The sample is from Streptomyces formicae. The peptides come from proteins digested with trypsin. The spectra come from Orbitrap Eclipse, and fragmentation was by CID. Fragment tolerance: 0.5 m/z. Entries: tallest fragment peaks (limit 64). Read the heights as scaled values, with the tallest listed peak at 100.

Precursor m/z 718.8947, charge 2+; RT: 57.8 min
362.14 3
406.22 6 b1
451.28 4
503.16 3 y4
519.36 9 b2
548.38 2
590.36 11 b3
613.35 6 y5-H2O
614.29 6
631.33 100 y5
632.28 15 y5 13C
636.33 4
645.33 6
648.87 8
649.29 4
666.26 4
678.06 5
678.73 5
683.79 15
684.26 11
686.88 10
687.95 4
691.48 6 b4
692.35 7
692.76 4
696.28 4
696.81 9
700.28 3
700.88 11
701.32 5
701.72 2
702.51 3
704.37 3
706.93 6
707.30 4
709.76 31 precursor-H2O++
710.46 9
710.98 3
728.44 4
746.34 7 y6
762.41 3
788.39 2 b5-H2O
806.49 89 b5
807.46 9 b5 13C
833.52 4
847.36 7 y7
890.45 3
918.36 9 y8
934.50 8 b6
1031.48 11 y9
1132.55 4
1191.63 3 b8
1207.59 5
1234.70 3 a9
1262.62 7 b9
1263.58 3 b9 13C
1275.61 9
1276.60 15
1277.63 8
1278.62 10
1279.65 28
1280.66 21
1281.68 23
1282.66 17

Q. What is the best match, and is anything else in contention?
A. [TMTpro]-TLATDQWAAR - 0.99

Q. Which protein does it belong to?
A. Peptidase (KY5_7578c, A0A291QM55), residues 178 to 187.

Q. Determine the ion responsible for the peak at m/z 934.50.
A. The ion observed at m/z 934.50 is b6. It represents the first 6 residues (TLATDQ), charge 1+.

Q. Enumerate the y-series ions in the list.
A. y4, y5, y6, y7, y8 and y9.

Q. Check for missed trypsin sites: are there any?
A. Zero missed sites.